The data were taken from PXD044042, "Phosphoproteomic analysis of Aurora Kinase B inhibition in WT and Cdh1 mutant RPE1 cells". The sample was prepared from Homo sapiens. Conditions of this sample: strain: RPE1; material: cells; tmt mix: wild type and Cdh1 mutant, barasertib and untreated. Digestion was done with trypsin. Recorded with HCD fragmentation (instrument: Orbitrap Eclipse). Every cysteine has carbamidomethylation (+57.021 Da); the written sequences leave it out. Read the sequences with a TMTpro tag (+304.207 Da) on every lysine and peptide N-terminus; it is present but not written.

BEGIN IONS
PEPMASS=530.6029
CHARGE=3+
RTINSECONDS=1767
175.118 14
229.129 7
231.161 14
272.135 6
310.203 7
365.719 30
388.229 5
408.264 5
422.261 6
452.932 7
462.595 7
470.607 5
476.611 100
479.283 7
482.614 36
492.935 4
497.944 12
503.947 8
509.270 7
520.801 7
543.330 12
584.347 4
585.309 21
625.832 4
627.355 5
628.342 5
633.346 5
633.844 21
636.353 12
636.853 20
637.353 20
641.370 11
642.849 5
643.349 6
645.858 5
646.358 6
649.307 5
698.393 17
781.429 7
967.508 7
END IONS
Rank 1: RWT(+79.97)LGGM(+15.99)VNR [almost certain]
Mods: phosphorylation on T3 and oxidation on M7; Molecular formula: C59[13C]7H110N19[15N]2O20PS; Error: -0.1 ppm; Matched intensity: 29%; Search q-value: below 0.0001; Organism: Homo sapiens; Neutral mass: 1588.787 Da
Ions assigned:
175.118 → y1
388.229 → y3
649.307 → y6
231.161 → b1++
272.135 → y2-NH3
585.309 → y6-CH4SO
698.393 → y7-CH4SO
365.719 → b3-H3PO4++
422.261 → b4-H3PO4++
479.283 → b6-H3PO4++
497.944 → p-H3PO4+++
509.270 → p-CH4SO+++